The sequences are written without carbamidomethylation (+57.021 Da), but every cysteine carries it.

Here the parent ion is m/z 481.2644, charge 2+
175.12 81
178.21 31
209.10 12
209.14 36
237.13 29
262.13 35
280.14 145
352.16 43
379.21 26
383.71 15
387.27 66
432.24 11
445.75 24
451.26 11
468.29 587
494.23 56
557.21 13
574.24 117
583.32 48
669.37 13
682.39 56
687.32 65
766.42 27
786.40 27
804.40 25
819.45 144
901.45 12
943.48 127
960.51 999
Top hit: AAHVDPPVR (prob. 0.99)
Molecular formula: C42H68N14O12
Theoretical neutral mass: 960.5141 Da
Precursor error: +0.1 ppm
Matched intensity: 46%
Bond coverage: 6 of 8
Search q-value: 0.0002
Protein match: Epimerase family protein SDR39U1 isoform X1 (LOC113496065, A0A7E5VRH2)
Species: Trichoplusia ni
Neutral mass: 960.514 Da
Order not fixed by the main ion series: P6-V8
Peaks accounted for:
mz,ion
175.12,y1
209.10,int. AH
209.14,int. HV-28
237.13,int. HV
262.13,b3-18
280.14,b3
352.16,int. HVD
379.21,b4
445.75,y8^2
468.29,y4
494.23,b5
583.32,y5
682.39,y6
819.45,y7

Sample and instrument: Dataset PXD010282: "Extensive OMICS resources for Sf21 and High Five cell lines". The study covers Spodoptera frugiperda and Trichoplusia ni. Sample conditions: strain: High Five; material: cells; extract: tryptic peptides, high pH reversed-phase prefractionated; method: MaxQuant Andromeda peak list, HCD FTMS. The sample was digested using trypsin. Processing: isotope clusters collapsed and converted to charge 1; other peaks left as measured.